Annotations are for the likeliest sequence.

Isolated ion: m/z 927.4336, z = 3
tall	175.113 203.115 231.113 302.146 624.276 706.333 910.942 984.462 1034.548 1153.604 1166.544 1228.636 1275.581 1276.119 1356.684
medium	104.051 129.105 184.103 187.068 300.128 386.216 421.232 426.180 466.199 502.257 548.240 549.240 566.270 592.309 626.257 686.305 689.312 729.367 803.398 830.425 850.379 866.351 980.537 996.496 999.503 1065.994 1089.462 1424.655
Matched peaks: {"imm M": 104.051, "y6-17": 689.312, "y6": 706.333, "y17^2": 984.462, "y18^2": 1065.994, "y20^2": 1166.544, "y22^2": 1275.581}
Candidate sequences:
* MVAFSNYFFDTTQGHSQINGC[Carbamidomethyl]TVR (confidence 60%)
* something else (confidence 40%)
Neutral mass: 2779.279 Da

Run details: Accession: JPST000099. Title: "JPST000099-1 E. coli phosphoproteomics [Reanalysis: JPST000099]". Sample: Escherichia coli. The sample: extract: phosphopeptide enrichment. Protein cleavage by trypsin. The instrument was TripleTOF 5600.